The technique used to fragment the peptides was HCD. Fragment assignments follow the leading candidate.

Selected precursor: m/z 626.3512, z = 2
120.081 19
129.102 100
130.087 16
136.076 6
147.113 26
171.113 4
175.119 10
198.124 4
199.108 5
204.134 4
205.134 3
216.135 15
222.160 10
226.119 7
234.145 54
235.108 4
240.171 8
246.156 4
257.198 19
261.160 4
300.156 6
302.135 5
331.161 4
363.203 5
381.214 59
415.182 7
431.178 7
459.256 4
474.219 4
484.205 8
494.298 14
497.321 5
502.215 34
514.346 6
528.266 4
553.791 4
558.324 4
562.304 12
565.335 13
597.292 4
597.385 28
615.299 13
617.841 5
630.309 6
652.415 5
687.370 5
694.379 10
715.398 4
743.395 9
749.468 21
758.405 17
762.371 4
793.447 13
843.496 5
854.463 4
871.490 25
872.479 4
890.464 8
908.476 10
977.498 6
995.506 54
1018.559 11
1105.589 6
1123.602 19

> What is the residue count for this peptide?
It has 11 residues.

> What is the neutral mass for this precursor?
It is 1250.688 Da, since (m/z − 1.00728) × 2 gives that value.

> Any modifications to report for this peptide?
No, none.

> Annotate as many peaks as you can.
147.113 -> y(1)+ +K, 234.145 -> y(2)+ +S, 381.214 -> y(3)+ +F, 494.298 -> y(4)+ +I, 565.335 -> y(5)+ +A, 694.379 -> y(6)+ +E, 793.447 -> y(7)+ +V, 908.476 -> y(8)+ +D, 995.506 -> y(9)+ +S, 1123.602 -> y(10)+ +K, 562.304 -> y(10)++, 257.198 -> b(2)+ +KK, 459.256 -> b(4)+ +SD, 558.324 -> b(5)+ +V, 687.370 -> b(6)+ +E, 758.405 -> b(7)+ +A, 871.490 -> b(8)+ +I, 1018.559 -> b(9)+ +F, 1105.589 -> b(10)+ +S, 129.102 -> y(1)-H2O+, 130.087 -> y(1)-NH3+, 216.135 -> y(2)-H2O+, 363.203 -> y(3)-H2O+, 890.464 -> y(8)-H2O+, 977.498 -> y(9)-H2O+, 553.791 -> y(10)-NH3++, 240.171 -> b(2)-NH3+, 854.463 -> b(8)-NH3+, 843.496 -> a(8)+, 617.841 -> p-NH3++, 235.108 -> int FS, 261.160 -> int IF, 300.156 -> int VEA, 302.135 -> int SDV, 331.161 -> int KSD, 415.182 -> int DVEA, 431.178 -> int SDVE, 120.081 -> immonium F

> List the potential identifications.
KKSDVEAIFSK - 99%

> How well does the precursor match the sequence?
The m/z calculates to 626.3508, so the error is +0.6 ppm.

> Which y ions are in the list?
y1, y2, y3, y4, y5, y6, y7, y8, y9 and y10.

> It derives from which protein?
Heterogeneous nuclear ribonucleoprotein C-like 1 (HNRNPCL1, O60812), residues 29 to 39 (shared; other genes: 4).

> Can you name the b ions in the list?
b2, b4, b5, b6, b7, b8, b9 and b10.